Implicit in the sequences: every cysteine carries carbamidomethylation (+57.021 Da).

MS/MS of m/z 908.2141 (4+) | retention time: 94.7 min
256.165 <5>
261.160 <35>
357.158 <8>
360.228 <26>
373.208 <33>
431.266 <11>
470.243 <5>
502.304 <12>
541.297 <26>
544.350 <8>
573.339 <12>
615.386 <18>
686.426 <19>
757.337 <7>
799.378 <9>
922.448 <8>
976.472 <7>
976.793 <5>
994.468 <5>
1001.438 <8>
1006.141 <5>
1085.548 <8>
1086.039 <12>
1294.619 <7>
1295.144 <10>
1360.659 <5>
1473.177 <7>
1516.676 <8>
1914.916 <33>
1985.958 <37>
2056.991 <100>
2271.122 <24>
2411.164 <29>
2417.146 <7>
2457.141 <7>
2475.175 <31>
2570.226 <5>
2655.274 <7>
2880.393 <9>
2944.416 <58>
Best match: IFVLAAAPQMLGM(+15.99)TLAAANRPITNFSDEEPAPEK
Probability correct: 80%
Alternative assignments: IFVLAAAPQM(+15.99)LGMTLAAANRPITNFSDEEPAPEK - 20%
Positional isomers that this scan does not fully resolve.
From protein: Aspartate--tRNA ligase, cytoplasmic (SMACR_00193, A0A8S9A0Y6)
Location: 199-232
Measured neutral mass: 3628.827 Da
Ion assignments (best match): y19 at 2056.991, y27 at 2944.416, y18 at 1985.958, b2 at 261.160, y17 at 1914.916, y3 at 373.208, y23 at 2475.175, y5 at 541.297, b3 at 360.228, y21 at 2271.122, b7 at 686.426, b6 at 615.386, internal-FVLA at 431.266, y7 at 799.378, y9 at 1001.438, internal-PQM at 357.158, b5 at 544.350, y20(2+) at 1085.548, y16(2+) at 922.448, internal-LAA at 256.165, y24-H2O at 2570.226, internal-PQML at 470.243

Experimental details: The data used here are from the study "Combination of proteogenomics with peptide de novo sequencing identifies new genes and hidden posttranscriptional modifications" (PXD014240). The sample derives from Sordaria macrospora. Experimental condition: strain: R19027 (wild type); genotype: wild type; genome: PRJNA391581; material: mycelium; time: 7 days; medium: BMM liquid medium; method: trypsin digestion, pH 8. Digestion: trypsin.